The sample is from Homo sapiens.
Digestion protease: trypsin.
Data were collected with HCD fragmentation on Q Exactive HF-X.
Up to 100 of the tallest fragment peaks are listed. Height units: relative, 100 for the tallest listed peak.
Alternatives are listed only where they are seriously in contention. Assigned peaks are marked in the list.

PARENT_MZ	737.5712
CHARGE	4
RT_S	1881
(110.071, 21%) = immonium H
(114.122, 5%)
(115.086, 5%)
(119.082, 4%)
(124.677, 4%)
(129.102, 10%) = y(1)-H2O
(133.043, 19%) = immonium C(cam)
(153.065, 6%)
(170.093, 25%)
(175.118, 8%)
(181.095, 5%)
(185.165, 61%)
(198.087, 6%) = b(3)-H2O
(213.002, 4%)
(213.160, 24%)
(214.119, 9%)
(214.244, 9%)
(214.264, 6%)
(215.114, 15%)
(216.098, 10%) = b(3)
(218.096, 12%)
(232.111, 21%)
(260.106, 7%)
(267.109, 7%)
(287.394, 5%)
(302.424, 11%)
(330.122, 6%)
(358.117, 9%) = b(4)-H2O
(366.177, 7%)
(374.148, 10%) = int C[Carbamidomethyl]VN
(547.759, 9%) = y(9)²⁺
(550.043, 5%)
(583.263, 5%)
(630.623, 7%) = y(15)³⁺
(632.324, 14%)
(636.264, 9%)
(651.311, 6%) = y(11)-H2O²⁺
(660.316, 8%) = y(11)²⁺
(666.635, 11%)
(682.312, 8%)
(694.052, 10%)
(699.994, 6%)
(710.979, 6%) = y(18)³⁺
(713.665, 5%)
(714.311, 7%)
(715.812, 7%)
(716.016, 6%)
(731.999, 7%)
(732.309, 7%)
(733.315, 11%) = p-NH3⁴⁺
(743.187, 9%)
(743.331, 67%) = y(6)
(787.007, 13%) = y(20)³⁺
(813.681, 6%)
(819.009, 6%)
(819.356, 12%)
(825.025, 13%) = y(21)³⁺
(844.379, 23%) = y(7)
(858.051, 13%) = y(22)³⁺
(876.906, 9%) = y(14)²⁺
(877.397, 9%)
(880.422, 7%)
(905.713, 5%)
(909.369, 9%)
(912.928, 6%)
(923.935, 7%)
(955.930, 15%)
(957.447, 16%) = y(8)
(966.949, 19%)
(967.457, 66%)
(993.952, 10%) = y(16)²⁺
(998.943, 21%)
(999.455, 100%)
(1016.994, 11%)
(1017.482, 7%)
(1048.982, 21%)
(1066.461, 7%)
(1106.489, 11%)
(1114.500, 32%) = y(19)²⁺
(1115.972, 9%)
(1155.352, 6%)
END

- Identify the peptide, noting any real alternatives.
  GGTC[Carbamidomethyl]VNMPSGPHC[Carbamidomethyl]LC[Carbamidomethyl]PQHLTGNHC[Carbamidomethyl]QK (prob. 99%)

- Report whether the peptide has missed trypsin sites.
  None were missed.

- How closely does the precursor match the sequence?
  Theoretical m/z 737.5714; mass error -0.2 ppm.

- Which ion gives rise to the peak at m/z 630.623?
  The ion y(15)³⁺ accounts for m/z 630.623: the last 15 residues (HCLCPQHLTGNHCQK), charge 3+.

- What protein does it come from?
  Coagulation factor XII (F12, P00748), residues 107 to 132.